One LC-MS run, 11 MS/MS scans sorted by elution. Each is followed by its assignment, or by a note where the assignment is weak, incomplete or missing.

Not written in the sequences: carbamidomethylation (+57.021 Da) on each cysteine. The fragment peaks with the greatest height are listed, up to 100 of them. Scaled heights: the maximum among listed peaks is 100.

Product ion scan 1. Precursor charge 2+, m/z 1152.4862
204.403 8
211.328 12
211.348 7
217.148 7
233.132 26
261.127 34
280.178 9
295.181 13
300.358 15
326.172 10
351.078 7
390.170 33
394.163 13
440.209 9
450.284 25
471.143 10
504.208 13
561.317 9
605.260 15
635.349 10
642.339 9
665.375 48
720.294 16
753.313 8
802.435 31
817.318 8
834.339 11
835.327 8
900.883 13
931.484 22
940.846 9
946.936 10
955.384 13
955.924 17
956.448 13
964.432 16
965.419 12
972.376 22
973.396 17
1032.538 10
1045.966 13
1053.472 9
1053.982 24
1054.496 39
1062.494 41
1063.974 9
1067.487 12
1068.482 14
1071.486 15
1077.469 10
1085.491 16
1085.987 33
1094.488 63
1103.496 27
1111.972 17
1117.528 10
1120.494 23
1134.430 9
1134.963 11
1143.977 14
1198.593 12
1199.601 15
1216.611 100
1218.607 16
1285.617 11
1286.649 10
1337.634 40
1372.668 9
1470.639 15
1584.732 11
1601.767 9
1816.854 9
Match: M(+15.99)LENTDNSS(+79.97)PSTEHSQGLEK(+4.03)
Estimated confidence: strong, 95%
Modified residues: oxidation on M1, phosphorylation on S9 and a SILAC label on K20
Cleavages seen: 13 of 19
Residues the ladder does not order: M1-L2, S8-S9, P10-S11, S15-Q16, G17-L18, E19-K20
Ion assignments:
1216.611  y(11)
665.375  y(6)
261.127  b(2)
390.170  b(3)
802.435  y(7)
1103.496  parent-H3PO4^2
233.132  a(2)
450.284  y(4)
1120.494  parent-CH4SO^2
931.484  y(8)
720.294  b(6)
605.260  b(5)
1199.601  y(11)-NH3
1470.639  y(13)
1143.977  parent-NH3^2
504.208  b(4)
900.883  y(16)^2
1198.593  y(11)-H2O
834.339  b(7)
1285.617  y(12)-H3PO4
1032.538  y(9)
326.172  b(3)-CH4SO
1372.668  y(13)-H3PO4
280.178  y(2)
561.317  y(5)-NH3

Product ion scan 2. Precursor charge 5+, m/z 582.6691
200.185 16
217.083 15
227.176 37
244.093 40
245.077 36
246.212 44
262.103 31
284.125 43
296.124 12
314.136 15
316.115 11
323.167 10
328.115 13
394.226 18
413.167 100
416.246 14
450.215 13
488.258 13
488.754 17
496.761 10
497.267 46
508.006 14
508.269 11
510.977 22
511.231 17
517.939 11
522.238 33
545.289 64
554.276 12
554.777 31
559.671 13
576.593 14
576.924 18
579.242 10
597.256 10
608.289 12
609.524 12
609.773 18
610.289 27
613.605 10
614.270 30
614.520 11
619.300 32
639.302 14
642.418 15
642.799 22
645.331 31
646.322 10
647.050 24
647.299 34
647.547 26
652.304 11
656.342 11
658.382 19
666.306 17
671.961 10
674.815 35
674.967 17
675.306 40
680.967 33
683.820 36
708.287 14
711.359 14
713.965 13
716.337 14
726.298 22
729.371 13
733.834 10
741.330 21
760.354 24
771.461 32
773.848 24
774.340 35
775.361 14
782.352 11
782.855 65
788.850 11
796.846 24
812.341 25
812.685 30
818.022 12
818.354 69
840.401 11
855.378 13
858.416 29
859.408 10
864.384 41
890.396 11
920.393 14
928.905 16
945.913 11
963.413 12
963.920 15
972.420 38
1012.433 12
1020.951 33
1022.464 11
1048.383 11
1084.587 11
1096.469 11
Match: LLK(+4.03)PGEEPSEYT(+79.97)DEEDTK(+4.03)DHNK(+4.03)QD
Estimated confidence: strong, 95%
Also possible: LLK(+4.03)PGEEPSEYTDEEDT(+79.97)K(+4.03)DHNK(+4.03)QD [very weak, 5%]
Positional isomers that this scan does not fully resolve.
Modified residues: a SILAC label on K3, phosphorylation on T12, a SILAC label on K18 and a SILAC label on K22
Cleavages seen: 14 of 23
Residues the ladder does not order: K3-E6, P8-E10, Y11-T12, T17-K18, Q23-D24
Ion assignments under the best match:
413.167  internal PGEE
782.855  y(13)-H3PO4^2
497.267  y(8)^2
284.125  internal PGE
864.384  y(14)-H3PO4^2
675.306  y(11)-NH3^2
244.093  y(2)-H2O
972.420  y(16)-H3PO4^2
227.176  b(2)
245.077  y(2)-NH3
683.820  y(11)^2
674.815  y(11)-H2O^2
1020.951  y(17)-H3PO4^2
619.300  y(10)^2
771.461  b(7)
554.777  y(9)^2
262.103  y(2)
645.331  y(5)
610.289  y(10)-H2O^2
760.354  y(6)
741.330  y(12)^2
394.226  y(3)
488.754  y(8)-NH3^2
928.905  y(15)-H3PO4^2
642.418  b(6)
314.136  internal EPS
416.246  internal K(+4.03)PGE
488.258  y(8)-H2O^2
296.124  internal EPS-H2O
508.269  y(4)
316.115  internal GEE
1084.587  b(10)
597.256  internal PGEEPS
323.167  y(5)^2

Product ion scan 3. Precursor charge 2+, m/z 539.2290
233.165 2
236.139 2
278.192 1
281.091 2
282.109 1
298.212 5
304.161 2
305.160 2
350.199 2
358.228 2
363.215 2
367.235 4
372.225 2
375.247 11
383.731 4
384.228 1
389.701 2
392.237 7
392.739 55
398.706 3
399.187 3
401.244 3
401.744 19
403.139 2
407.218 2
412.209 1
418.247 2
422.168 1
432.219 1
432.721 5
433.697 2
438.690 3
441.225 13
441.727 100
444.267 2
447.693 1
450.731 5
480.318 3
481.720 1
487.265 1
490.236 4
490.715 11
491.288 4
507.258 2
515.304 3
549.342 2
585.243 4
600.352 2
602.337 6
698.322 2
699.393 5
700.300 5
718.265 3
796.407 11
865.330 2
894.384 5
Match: LS(+79.97)PSAS(+79.97)PPR(+6.02)
Estimated confidence: strong, 85%
Modified residues: phosphorylation on S2, phosphorylation on S6 and a heavy SILAC label on R9
Cleavages seen: 4 of 8
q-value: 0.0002
Residues the ladder does not order: L1-S2, S4-S6, P8-R9
Ion assignments:
375.247  y(3)
602.337  y(6)-H3PO4
699.393  y(7)-H3PO4
700.300  y(6)
490.236  parent-H3PO4^2
399.187  y(7)^2
515.304  y(5)-H3PO4
281.091  b(2)
433.697  y(8)-H3PO4^2
350.199  y(7)-H3PO4^2
444.267  y(4)-H3PO4
278.192  y(2)

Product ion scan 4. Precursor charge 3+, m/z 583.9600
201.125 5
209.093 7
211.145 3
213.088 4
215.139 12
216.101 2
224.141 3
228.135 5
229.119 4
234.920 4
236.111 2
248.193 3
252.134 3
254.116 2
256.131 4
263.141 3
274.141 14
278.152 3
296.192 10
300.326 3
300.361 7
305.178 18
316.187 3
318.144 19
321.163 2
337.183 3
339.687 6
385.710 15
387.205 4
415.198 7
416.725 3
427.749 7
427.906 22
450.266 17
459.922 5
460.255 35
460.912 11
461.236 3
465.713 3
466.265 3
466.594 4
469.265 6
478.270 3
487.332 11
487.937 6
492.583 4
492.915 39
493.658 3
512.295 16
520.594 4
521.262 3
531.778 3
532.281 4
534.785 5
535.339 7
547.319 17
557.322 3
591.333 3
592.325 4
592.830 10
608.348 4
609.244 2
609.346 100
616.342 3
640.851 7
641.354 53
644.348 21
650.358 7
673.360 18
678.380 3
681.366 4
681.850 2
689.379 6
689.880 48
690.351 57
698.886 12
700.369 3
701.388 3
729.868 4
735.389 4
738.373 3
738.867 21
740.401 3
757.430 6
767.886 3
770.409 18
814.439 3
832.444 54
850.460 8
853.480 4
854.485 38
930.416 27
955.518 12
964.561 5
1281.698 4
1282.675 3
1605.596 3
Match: TATPPGYK(+4.03)PGS(+79.97)PPSFR(+6.02)
Estimated confidence: very strong, 99%
Modified residues: a SILAC label on K8, phosphorylation on S11 and a heavy SILAC label on R16
Cleavages seen: 6 of 15
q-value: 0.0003
Residues the ladder does not order: T1-T3, P5-Y7, P9-S11, P13-R16
Ion assignments:
609.346  y(5)
690.351  y(12)^2
832.444  y(8)-H3PO4
641.354  y(12)-H3PO4^2
689.880  y(13)-H3PO4^2
492.915  y(13)^3
930.416  y(8)
738.867  y(13)^2
318.144  internal PGY
305.178  y(5)^2
450.266  internal PGYK(+4.03)
547.319  internal PPGYK(+4.03)
512.295  y(4)
274.141  b(3)
592.830  y(11)-H3PO4^2
296.192  internal YK(+4.03)
415.198  internal PPGY
339.687  y(6)-H3PO4^2
964.561  y(9)-H3PO4
1281.698  y(12)-H3PO4
735.389  y(7)-H3PO4
256.131  b(3)-H2O
729.868  y(13)-H2O^2
592.325  y(5)-NH3
740.401  y(14)-H3PO4^2
591.333  y(5)-H2O
252.134  internal PPG
465.713  y(8)^2
531.778  y(9)^2
416.725  y(8)-H3PO4^2

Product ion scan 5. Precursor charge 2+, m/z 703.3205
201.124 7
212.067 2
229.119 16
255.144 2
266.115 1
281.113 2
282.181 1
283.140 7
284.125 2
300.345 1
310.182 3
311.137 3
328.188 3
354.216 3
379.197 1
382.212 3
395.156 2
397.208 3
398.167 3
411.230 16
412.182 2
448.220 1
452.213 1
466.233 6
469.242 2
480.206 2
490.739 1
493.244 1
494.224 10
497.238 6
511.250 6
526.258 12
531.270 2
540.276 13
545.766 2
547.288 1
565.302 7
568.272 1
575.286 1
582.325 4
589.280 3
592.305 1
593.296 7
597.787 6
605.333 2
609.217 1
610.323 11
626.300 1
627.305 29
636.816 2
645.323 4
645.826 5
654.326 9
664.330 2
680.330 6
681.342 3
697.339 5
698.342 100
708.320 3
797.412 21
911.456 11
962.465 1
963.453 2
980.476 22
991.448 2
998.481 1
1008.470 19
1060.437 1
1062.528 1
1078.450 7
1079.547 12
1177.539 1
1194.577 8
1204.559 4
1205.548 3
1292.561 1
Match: LDVS(+79.97)NVATDTER(+6.02)
Estimated confidence: very strong, 99%
Modified residues: phosphorylation on S4 and a heavy SILAC label on R12
Cleavages seen: 10 of 11
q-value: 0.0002
Residues the ladder does not order: E11-R12
Ion assignments:
698.342  y(6)
627.305  y(5)
980.476  y(9)-H3PO4
797.412  y(7)
229.119  b(2)
411.230  y(3)
540.276  y(10)-H3PO4^2
1079.547  y(10)-H3PO4
526.258  y(4)
911.456  y(8)
610.323  b(6)-H3PO4
654.326  parent-H3PO4^2
1194.577  y(11)-H3PO4
201.124  a(2)
1078.450  y(9)
511.250  b(5)-H3PO4
597.787  y(11)-H3PO4^2
680.330  y(6)-H2O
397.208  b(4)-H3PO4
310.182  y(2)
328.188  b(3)
490.739  y(9)-H3PO4^2
1060.437  y(9)-H2O
998.481  b(10)-H3PO4
1292.561  y(11)

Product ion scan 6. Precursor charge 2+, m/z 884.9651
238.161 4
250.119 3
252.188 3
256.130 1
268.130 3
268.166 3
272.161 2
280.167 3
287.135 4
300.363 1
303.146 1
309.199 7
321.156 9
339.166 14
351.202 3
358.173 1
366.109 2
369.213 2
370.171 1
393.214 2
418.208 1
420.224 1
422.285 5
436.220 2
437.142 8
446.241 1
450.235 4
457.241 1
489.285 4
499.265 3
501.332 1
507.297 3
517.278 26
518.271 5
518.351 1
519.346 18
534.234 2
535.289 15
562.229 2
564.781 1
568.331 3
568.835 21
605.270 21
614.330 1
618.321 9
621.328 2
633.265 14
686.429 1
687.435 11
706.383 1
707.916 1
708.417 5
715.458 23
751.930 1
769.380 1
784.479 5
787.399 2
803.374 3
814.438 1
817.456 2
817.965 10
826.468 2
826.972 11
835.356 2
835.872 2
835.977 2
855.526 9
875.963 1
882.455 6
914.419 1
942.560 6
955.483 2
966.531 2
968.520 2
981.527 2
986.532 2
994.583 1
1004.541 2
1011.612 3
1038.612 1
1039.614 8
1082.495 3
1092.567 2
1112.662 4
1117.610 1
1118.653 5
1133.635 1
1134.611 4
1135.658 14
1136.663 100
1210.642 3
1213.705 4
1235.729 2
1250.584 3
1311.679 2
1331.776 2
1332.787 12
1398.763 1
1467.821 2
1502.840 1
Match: APST(+79.97)PVPPSPAPAPGLTK(+4.03)
Estimated confidence: very strong, 98%
Modified residues: phosphorylation on T4 and a SILAC label on K18
Cleavages seen: 10 of 17
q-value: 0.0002
Residues the ladder does not order: A1-S3, P10-A11, P12-A13, P14-L16, T17-K18
Ion assignments:
1136.663  y(12)
605.270  a(6)
568.835  y(12)^2
519.346  y(5)
535.289  b(6)-H3PO4
633.265  b(6)
339.166  b(4)-H3PO4
1332.787  y(14)
687.435  y(7)
855.526  y(9)
437.142  b(4)
1039.614  y(11)
942.560  y(10)
708.417  y(15)-H3PO4^2
1118.653  y(12)-H2O
450.235  internal PPSPA
1250.584  b(13)
252.188  y(2)
268.166  internal PGL
1082.495  b(11)
562.229  internal PST(+79.97)PV
366.109  internal PST(+79.97)
1235.729  y(13)
835.977  parent-H3PO4^2
369.213  internal PGLT
272.161  internal GLT
436.220  b(5)-H3PO4
256.130  b(3)
751.930  y(16)-H3PO4^2
875.963  parent-H2O^2
501.332  y(5)-H2O

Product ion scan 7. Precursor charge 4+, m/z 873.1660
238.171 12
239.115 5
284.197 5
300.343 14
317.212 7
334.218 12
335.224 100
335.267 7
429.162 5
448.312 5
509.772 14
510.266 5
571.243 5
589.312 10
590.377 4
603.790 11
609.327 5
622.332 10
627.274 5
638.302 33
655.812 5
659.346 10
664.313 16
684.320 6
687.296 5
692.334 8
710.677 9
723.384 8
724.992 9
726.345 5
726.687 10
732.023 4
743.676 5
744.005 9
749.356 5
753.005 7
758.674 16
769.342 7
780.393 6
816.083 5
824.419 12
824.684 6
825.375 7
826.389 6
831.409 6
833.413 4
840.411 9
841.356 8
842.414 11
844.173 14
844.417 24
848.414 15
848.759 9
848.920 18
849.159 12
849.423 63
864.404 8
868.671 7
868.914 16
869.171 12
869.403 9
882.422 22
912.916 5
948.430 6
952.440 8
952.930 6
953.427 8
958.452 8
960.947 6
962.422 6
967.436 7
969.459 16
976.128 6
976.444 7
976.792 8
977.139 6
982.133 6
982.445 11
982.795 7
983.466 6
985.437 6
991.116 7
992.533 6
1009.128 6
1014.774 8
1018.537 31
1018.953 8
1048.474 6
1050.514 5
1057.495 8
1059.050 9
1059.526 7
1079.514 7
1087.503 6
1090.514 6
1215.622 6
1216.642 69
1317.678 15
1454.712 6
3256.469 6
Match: GLLSNHTGS(+79.97)PR(+6.02)S(+79.97)PSTTYLHTPTPSEDAAIPSK(+4.03)
Estimated confidence: strong, 95%
Modified residues: phosphorylation on S9, a heavy SILAC label on R11, phosphorylation on S12 and a SILAC label on K32
Cleavages seen: 16 of 31
Residues the ladder does not order: G1-L3, S4-H6, P13-H19, P21-T22, P23-D26, S31-K32
Ion assignments:
335.224  y(3)
1216.642  y(12)
849.423  b(9)-H3PO4
638.302  b(12)-H3PO4^2
1018.537  y(10)
868.914  parent-NH3^4
969.459  b(18)-H3PO4^2
758.674  b(20)^3
848.414  y(23)^3
1317.678  y(13)
509.772  y(10)^2
869.171  parent-NH3^4 iso1
238.171  y(2)
603.790  b(11)^2
659.346  y(13)^2
622.332  b(6)
724.992  b(19)^3
1059.050  y(20)^2
723.384  b(7)
1014.774  b(28)^3
967.436  b(26)^3
317.212  y(3)-H2O
991.116  b(27)^3
868.671  parent-H2O^4
780.393  b(8)
1050.514  y(20)-NH3^2
284.197  b(3)
912.916  b(17)-H3PO4^2
239.115  internal HT
448.312  y(4)
429.162  internal PSED
816.083  y(22)^3
687.296  b(12)^2
590.377  y(6)

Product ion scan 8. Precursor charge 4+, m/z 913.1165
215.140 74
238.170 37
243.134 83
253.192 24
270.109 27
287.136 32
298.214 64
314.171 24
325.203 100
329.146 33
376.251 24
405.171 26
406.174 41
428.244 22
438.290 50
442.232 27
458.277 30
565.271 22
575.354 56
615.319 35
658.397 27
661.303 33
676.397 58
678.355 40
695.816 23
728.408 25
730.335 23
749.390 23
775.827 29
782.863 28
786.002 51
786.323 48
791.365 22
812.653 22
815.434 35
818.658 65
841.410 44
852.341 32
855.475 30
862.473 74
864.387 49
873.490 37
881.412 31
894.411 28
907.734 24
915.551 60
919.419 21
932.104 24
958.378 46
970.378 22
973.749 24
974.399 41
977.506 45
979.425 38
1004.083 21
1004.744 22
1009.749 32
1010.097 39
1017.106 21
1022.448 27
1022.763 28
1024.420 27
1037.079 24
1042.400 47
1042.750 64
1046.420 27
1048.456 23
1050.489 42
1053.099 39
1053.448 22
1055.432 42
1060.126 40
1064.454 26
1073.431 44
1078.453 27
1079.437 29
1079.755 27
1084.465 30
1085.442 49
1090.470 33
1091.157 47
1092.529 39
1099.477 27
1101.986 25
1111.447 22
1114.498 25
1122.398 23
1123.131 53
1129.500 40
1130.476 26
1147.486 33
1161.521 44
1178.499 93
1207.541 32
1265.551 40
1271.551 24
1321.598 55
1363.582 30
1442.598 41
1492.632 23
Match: IALES(+79.97)EGR(+6.02)PEEQMESDNCS(+79.97)GGDDDWTHLSSK(+4.03)
Estimated confidence: moderate, 65%
Also possible: IALESEGR(+6.02)PEEQMES(+79.97)DNCS(+79.97)GGDDDWTHLSSK(+4.03) [very weak, 20%]
Positional isomers that this scan does not fully resolve.
Ion assignments under the best match:
325.203  y(3)
862.473  y(7)
298.214  b(3)
676.397  y(6)
1321.598  y(12)
438.290  y(4)
977.506  y(8)
1092.529  y(9)
238.170  y(2)
661.303  y(12)^2
775.827  y(14)-H3PO4^2
695.816  y(13)-H3PO4^2

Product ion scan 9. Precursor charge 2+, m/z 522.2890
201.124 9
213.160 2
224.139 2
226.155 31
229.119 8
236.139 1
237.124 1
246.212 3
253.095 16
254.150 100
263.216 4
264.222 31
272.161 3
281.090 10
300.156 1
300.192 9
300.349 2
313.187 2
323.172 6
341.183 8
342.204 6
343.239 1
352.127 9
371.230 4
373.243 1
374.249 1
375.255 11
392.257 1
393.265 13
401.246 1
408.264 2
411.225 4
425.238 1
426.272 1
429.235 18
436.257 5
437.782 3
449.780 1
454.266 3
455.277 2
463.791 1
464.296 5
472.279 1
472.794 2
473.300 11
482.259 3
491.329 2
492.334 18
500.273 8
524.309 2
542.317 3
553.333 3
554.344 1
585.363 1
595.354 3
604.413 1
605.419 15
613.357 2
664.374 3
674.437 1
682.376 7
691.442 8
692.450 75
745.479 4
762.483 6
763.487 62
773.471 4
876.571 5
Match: S(+79.97)LASLVEIK(+4.03)
Estimated confidence: very strong, 99%
Modified residues: phosphorylation on S1 and a SILAC label on K9
Cleavages seen: 7 of 8
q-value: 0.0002
Residues the ladder does not order: I8-K9
Ion assignments:
254.150  b(3)-H3PO4
692.450  y(6)
763.487  y(7)
264.222  y(2)
429.235  internal SLVE
492.334  y(4)
253.095  a(2)
605.419  y(5)
393.265  y(3)
375.255  y(3)-H2O
473.300  parent-H3PO4^2
281.090  b(2)
201.124  internal SL
352.127  b(3)
300.192  internal SLV
341.183  b(4)-H3PO4
229.119  internal VE
682.376  b(7)-H3PO4
342.204  internal LVE
876.571  y(8)
371.230  internal ASLV
745.479  y(7)-H2O
553.333  b(6)-H3PO4
454.266  b(5)-H3PO4
272.161  internal LAS
246.212  y(2)-H2O
213.160  internal LV
674.437  y(6)-H2O
373.243  y(7)-H2O^2

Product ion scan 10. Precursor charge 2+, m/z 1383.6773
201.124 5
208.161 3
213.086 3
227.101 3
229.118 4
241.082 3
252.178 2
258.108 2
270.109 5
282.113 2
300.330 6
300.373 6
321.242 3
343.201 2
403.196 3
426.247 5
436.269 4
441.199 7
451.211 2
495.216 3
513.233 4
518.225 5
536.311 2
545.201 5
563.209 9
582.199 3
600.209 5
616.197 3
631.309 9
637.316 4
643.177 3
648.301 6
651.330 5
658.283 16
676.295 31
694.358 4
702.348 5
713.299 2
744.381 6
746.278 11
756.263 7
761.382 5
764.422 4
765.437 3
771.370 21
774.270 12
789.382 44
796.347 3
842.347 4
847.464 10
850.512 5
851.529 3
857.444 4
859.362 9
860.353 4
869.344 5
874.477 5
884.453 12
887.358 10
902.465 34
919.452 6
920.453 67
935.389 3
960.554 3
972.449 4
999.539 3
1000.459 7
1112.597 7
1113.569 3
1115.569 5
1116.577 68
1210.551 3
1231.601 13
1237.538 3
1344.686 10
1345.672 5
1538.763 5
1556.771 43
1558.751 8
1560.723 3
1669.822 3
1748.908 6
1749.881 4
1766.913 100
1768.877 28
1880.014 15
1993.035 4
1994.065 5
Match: LSADS(+79.97)GYIIPLPDIDPVPEEEDLGK(+4.03)
Estimated confidence: strong, 95%
Modified residues: phosphorylation on S5 and a SILAC label on K25
Cleavages seen: 14 of 24
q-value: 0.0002
Residues the ladder does not order: L1-S2, A3-Y7, P12-D13, P16-V17, P18-E19, G24-K25
Ion assignments:
1766.913  y(16)
1116.577  y(10)
920.453  y(8)
789.382  b(8)-H3PO4
1556.771  y(14)
902.465  b(9)-H3PO4
676.295  b(7)-H3PO4
1880.014  y(17)
1231.601  y(11)
774.270  b(7)
746.278  a(7)
887.358  b(8)
1344.686  y(12)
859.362  a(8)
441.199  internal PDID
756.263  b(7)-H2O
1112.597  b(11)-H3PO4
1748.908  b(17)-H3PO4
1538.763  y(14)-H2O
869.344  b(8)-H2O
201.124  b(2)
1749.881  y(16)-NH3
513.233  b(6)-H3PO4
436.269  y(4)
637.316  internal PDIDPV
694.358  y(6)
229.118  internal DI
1993.035  y(18)
321.242  y(3)
1669.822  y(15)
213.086  internal PD
208.161  y(2)
227.101  internal PE
713.299  internal PEEEDL
536.311  internal PLPDI

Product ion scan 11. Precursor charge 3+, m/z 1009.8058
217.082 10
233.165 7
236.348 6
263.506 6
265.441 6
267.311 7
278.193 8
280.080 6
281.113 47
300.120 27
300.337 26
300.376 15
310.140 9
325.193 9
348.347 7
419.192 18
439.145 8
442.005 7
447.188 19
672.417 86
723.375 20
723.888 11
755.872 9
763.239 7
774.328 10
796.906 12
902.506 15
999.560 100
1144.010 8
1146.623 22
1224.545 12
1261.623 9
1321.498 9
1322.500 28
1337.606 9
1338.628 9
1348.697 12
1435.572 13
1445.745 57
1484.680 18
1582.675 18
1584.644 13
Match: K(+4.03)TS(+79.97)FDQDSDVDIFPSDFPTEPPSLPR(+6.02)
Estimated confidence: very weak, 35%
Also possible: K(+4.03)TSFDQDS(+79.97)DVDIFPSDFPTEPPSLPR(+6.02) [very weak, 30%]; K(+4.03)T(+79.97)SFDQDSDVDIFPSDFPTEPPSLPR(+6.02) [very weak, 20%]
Positional isomers that this scan does not fully resolve.
Ion assignments under the best match:
999.560  y(9)
672.417  y(6)
1445.745  y(13)
1322.500  b(11)
300.120  internal PSD
1146.623  y(10)
723.375  y(13)^2
447.188  internal FPSD
1484.680  b(13)-H3PO4
1582.675  b(13)
902.506  y(8)
1435.572  b(12)
1348.697  y(12)
1224.545  b(11)-H3PO4
796.906  y(14)^2
1337.606  b(12)-H3PO4
278.193  y(2)

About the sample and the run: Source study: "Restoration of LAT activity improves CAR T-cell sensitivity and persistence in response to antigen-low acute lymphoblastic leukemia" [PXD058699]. The biological material was derived from Homo sapiens. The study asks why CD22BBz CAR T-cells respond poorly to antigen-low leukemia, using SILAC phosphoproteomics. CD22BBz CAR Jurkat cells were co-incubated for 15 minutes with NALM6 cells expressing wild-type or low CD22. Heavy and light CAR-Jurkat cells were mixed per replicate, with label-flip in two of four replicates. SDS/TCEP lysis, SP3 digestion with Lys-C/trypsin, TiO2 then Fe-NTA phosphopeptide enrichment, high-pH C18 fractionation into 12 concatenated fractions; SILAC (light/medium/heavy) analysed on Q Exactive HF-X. Digestion: trypsin. Measured on Q Exactive HF-X (HCD).